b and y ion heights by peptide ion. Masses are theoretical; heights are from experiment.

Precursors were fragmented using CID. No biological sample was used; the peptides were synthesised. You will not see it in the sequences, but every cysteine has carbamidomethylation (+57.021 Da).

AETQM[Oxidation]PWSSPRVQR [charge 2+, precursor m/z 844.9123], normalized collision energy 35
1514.706 = 18 b13;
1387.690 = 1 y11;
1386.647 = 3 b12;
1287.579 = 4 b11;
1259.631 = 1 y10;
1131.478 = 1 b10;
1112.596 = 13 y9;
1034.425 = 5 b9;
947.393 = 6 b8;
860.361 = 1 b7;
829.464 = 15 y7;
809.394 = 16 y13^2;
757.856 = 7 b13^2;
744.872 = 100 y12^2;
742.432 = 10 y6;
694.349 = 3 y11^2;
693.827 = 2 b12^2;
674.281 = 5 b6;
655.400 = 19 y5;
644.293 = 3 b11^2;
630.319 = 7 y10^2;
577.229 = 13 b5;
558.347 = 5 y4;
556.802 = 35 y9^2;
508.275 = 3 y8^2;
430.193 = 2 b4;
415.236 = 1 y7^2;
402.246 = 10 y3;
303.178 = 5 y2;
302.135 = 1 b3

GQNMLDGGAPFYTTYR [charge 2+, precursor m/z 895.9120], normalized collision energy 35
1616.705 = 2 b15;
1605.737 = 1 y14;
1491.694 = 2 y13;
1453.642 = 1 b14;
1360.653 = 12 y12;
1352.594 = 4 b13;
1251.546 = 7 b12;
1247.569 = 32 y11;
1132.542 = 29 y10;
1088.483 = 4 b11;
1075.521 = 9 y9;
1018.499 = 13 y8;
947.462 = 100 y7;
941.415 = 1 b10;
867.401 = 1 y15^2;
850.409 = 2 y6;
844.362 = 40 b9;
803.372 = 6 y14^2;
773.325 = 5 b8;
716.303 = 2 b7;
703.341 = 10 y5;
659.282 = 10 b6;
624.288 = 2 y11^2;
544.255 = 6 b5;
540.278 = 15 y4;
538.264 = 1 y9^2;
439.230 = 6 y3;
431.171 = 3 b4;
338.182 = 2 y2;
300.130 = 2 b3

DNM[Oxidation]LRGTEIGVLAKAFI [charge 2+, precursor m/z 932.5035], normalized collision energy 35
1748.973 = 1 y16;
1732.905 = 1 b16;
1585.837 = 2 b15;
1514.800 = 4 b14;
1386.705 = 37 b13;
1315.667 = 27 b12;
1218.709 = 5 y12;
1202.583 = 43 b11;
1161.688 = 5 y11;
1103.515 = 8 b10;
1060.640 = 4 y10;
1046.494 = 25 b9;
933.409 = 1 b8;
874.990 = 83 y16^2;
866.956 = 100 b16^2;
818.513 = 51 y8;
804.367 = 9 b7;
793.422 = 83 b15^2;
761.492 = 33 y7;
744.451 = 9 y14^2;
703.319 = 7 b6;
693.856 = 3 b13^2;
662.424 = 20 y6;
658.337 = 7 b12^2;
646.298 = 8 b5;
609.858 = 1 y12^2;
601.795 = 11 b11^2;
581.348 = 1 y11^2;
552.261 = 8 b10^2;
549.340 = 11 y5;
478.302 = 13 y4;
466.302 = 1 y9^2;
409.760 = 1 y8^2;
377.113 = 1 b3;
279.170 = 2 y2

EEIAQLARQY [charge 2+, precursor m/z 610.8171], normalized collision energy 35
1091.584 = 1 y9;
1039.553 = 9 b9;
962.542 = 12 y8;
911.495 = 51 b8;
849.458 = 33 y7;
778.421 = 33 y6;
755.393 = 28 b7;
684.356 = 21 b6;
650.362 = 64 y5;
571.272 = 12 b5;
546.296 = 1 y9^2;
537.278 = 84 y4;
520.280 = 45 b9^2;
481.775 = 12 y8^2;
466.241 = 100 y3;
456.251 = 9 b8^2;
443.214 = 7 b4;
425.233 = 33 y7^2;
389.714 = 2 y6^2;
372.177 = 9 b3;
310.140 = 21 y2;
259.092 = 11 b2;
182.081 = 4 y1

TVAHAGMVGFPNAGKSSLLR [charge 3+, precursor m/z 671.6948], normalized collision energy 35
1604.858 = 1 y16;
1345.759 = 1 y13;
1310.631 = 1 b14;
1253.609 = 2 b13;
1246.690 = 2 y12;
1189.669 = 1 y11;
1182.572 = 1 b12;
1068.530 = 1 b11;
1042.600 = 21 y10;
971.477 = 28 b10;
956.515 = 1 y19^2;
945.548 = 5 y9;
919.983 = 4 b19^2;
906.981 = 42 y18^2;
871.462 = 23 y17^2;
863.441 = 2 b18^2;
831.505 = 9 y8;
824.408 = 13 b9;
806.899 = 3 b17^2;
802.932 = 76 y16^2;
767.414 = 100 y15^2;
767.387 = 100 b8;
763.383 = 2 b16^2;
760.468 = 14 y7;
738.903 = 9 y14^2;
703.446 = 4 y6;
627.308 = 14 b13^2;
623.849 = 18 y12^2;
595.338 = 9 y11^2;
591.790 = 6 b12^2;
575.351 = 21 y5;
537.278 = 4 b6;
521.804 = 58 y10^2;
488.319 = 5 y4;
486.242 = 2 b10^2;
480.257 = 18 b5;
473.277 = 2 y9^2;
416.256 = 4 y8^2;
409.219 = 11 b4;
401.287 = 1 y3;
384.197 = 2 b8^2;
352.227 = 1 y6^2;
288.203 = 2 y2;
288.179 = 2 y5^2;
272.160 = 1 b3;
269.143 = 2 b6^2;
205.113 = 1 b4^2;
201.147 = 2 y3^2;
201.123 = 2 b2

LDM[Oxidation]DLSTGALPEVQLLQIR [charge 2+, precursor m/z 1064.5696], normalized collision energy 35
1954.020 = 2 b18;
1840.936 = 1 b17;
1752.985 = 1 y16;
1712.878 = 3 b16;
1637.958 = 1 y15;
1599.793 = 1 b15;
1524.874 = 7 y14;
1486.709 = 1 b14;
1437.842 = 7 y13;
1358.651 = 3 b13;
1336.795 = 11 y12;
1279.773 = 5 y11;
1259.582 = 2 b12;
1208.736 = 24 y10;
1130.540 = 1 b11;
1095.652 = 100 y9;
1033.487 = 31 b10;
998.599 = 10 y8;
950.514 = 1 y17^2;
920.403 = 10 b9;
869.557 = 6 y7;
849.366 = 2 b8;
819.483 = 1 y15^2;
792.344 = 1 b7;
770.488 = 11 y6;
719.425 = 1 y13^2;
691.297 = 1 b6;
642.430 = 5 y5;
640.390 = 1 y11^2;
604.872 = 1 y10^2;
604.265 = 4 b5;
548.330 = 1 y9^2;
529.346 = 3 y4;
491.181 = 2 b4;
416.262 = 4 y3;
376.154 = 1 b3